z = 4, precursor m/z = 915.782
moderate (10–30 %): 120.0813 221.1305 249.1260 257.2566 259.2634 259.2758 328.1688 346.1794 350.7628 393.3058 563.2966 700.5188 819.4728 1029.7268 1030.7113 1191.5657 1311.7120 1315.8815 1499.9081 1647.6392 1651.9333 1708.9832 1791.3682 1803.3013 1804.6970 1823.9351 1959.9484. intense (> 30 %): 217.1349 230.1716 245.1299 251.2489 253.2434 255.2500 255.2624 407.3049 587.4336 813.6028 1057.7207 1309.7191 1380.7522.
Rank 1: [+229.1629]-K[+229.1629]LLPFPFTFALSGMASLANFQK[+229.1629]PQYR
Estimated probability: 90%
Formula: C166[13C]12H274N37[15N]3O40S
Matched intensity: 47%
Backbone bonds with an ion: 8 of 25
From protein: Mitochondrial import receptor subunit TOM40 (MGAL_10B074369, A0A8B6EVJ7)
Fragment matches:
- 120.0813: imm F
- 230.1716: intact tag
- 328.1688: int PFT-H2O
- 346.1794: int PFT
- 350.7628: b2^2
- 407.3049: b3^2
- 563.2966: y4
- 587.4336: b1
- 700.5188: b2
- 813.6028: b3
- 1029.7268: a5
- 1057.7207: b5
- 1309.7191: y8
- 1380.7522: y9
- 1651.9333: y12

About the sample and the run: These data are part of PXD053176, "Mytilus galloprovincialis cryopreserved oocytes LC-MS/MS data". In terms of species, the sample is from Mytilus galloprovincialis. Conditions of this sample: material: oocytes; multiplexed conditions: seawater control, DMSO 1.5 M, ethylene glycol 1.5 M, each cryoprotectant with flash freezing or monitored slow freezing; fraction: 8. Protease used: trypsin. Instrument used: LTQ Orbitrap Elite.